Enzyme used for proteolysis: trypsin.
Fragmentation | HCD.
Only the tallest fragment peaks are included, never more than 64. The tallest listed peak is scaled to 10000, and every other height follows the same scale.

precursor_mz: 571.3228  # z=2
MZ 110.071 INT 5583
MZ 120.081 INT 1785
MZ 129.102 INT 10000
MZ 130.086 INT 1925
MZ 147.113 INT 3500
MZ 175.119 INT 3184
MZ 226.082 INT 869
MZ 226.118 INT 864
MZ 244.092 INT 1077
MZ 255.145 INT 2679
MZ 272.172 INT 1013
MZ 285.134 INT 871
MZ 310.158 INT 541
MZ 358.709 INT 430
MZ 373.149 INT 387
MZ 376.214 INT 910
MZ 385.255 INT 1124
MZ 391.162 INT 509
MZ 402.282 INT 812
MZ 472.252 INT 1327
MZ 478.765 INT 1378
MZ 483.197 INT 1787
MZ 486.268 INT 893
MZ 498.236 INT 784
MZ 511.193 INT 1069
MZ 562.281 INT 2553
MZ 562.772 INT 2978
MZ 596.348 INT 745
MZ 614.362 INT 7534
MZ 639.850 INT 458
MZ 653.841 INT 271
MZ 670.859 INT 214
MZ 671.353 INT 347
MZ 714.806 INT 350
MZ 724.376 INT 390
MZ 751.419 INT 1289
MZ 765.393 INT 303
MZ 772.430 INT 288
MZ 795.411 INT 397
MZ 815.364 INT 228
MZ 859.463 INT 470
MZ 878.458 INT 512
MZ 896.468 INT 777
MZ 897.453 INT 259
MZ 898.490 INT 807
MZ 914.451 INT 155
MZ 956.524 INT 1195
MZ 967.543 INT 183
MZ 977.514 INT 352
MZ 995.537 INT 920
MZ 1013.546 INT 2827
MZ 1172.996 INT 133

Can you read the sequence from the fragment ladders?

With a charge of 2+, the precursor at m/z 571.3228 amounts to 1140.631 Da as a neutral molecule.

y-ion ladder, read starting at the C-terminus, from H2O plus a proton (19.018):
y1 147.113: +128.095 = K
y? 772.430: +625.317 = a stretch that the mass alone does not identify
y? 859.463: +87.033 = S
y? 956.524: +97.061 = P
y? 1013.546: +57.022 = G
From the end of the y ladder to the whole peptide (MH+): 128.09 = K

b-ion series, N-terminus onward, starting at 1.007 (a proton):
b? 724.376: +723.369 = a stretch that the mass alone does not identify
b? 795.411: +71.035 = A
b? 896.468: +101.057 = T
b? 995.537: +99.069 = V
Between the last b ion and the whole peptide (MH+ - H2O): 128.09 = K

Across the two ladders, b 724.376 to the complement of y 772.430: 354.16 = K(+226.08)

The spectrum matches KGPSK(bio)ATVK, whose calculated mass is 1140.633 Da.

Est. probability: 90%
Assigned peaks: y1-H2O+ at 129.102, y1+ at 147.113, y8+ at 1013.546, y1-NH3+ at 130.086, y7++ at 478.765, y7+ at 956.524, b8+ at 995.537, b7+ at 896.468, b7-H2O+ at 878.458, y6+ at 859.463, b6+ at 795.411, b5+ at 724.376, b8-H2O+ at 977.514, y5+ at 772.430, a8+ at 967.543